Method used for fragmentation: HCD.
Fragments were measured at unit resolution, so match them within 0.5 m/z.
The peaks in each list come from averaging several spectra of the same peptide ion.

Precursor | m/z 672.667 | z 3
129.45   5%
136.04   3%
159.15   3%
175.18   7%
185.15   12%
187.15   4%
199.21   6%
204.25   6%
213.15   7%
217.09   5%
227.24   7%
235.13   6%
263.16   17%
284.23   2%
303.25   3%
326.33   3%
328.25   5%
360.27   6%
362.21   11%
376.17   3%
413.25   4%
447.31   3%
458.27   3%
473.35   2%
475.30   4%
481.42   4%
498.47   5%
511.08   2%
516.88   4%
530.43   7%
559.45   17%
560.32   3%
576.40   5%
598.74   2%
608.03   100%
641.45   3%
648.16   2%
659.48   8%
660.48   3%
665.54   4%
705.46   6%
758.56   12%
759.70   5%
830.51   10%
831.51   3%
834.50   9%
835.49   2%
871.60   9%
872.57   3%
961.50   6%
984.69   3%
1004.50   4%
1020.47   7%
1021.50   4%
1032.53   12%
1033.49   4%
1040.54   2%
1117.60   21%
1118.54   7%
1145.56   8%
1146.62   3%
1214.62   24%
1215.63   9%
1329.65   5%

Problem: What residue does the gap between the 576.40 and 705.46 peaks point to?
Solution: They sit 129.06 apart, and that matches glutamate (E) (residue mass 129.04).

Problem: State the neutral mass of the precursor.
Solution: Taking the proton mass 1.00728 off the m/z and then multiplying by 3 gives 2014.979 Da.

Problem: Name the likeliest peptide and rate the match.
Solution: FDVILVDPPWEEYTHR
Confidence: near certain

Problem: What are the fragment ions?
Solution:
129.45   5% unknown
136.04   3% Y immonium
159.15   3% W immonium
175.18   7% y1
185.15   12% unknown
187.15   4% unknown
199.21   6% unknown
204.25   6% unknown
213.15   7% unknown
217.09   5% unknown
227.24   7% unknown
235.13   6% a2
263.16   17% b2
284.23   2% unknown
303.25   3% unknown
326.33   3% unknown
328.25   5% unknown
360.27   6% unknown
362.21   11% b3
376.17   3% unknown
413.25   4% y3
447.31   3% a4
458.27   3% unknown
473.35   2% unknown
475.30   4% b4
481.42   4% unknown
498.47   5% unknown
511.08   2% unknown
516.88   4% unknown
530.43   7% unknown
559.45   17% y8++
560.32   3% unknown
576.40   5% y4
598.74   2% unknown
608.03   100% y9++
641.45   3% unknown
648.16   2% unknown
659.48   8% a6
660.48   3% unknown
665.54   4% y10++
705.46   6% y5
758.56   12% unknown
759.70   5% unknown
830.51   10% unknown
831.51   3% unknown
834.50   9% y6
835.49   2% y6 isotope
871.60   9% unknown
872.57   3% unknown
961.50   6% unknown
984.69   3% unknown
1004.50   4% unknown
1020.47   7% y7
1021.50   4% y7 isotope
1032.53   12% unknown
1033.49   4% unknown
1040.54   2% unknown
1117.60   21% y8
1118.54   7% y8 isotope
1145.56   8% unknown
1146.62   3% unknown
1214.62   24% y9
1215.63   9% y9 isotope
1329.65   5% y10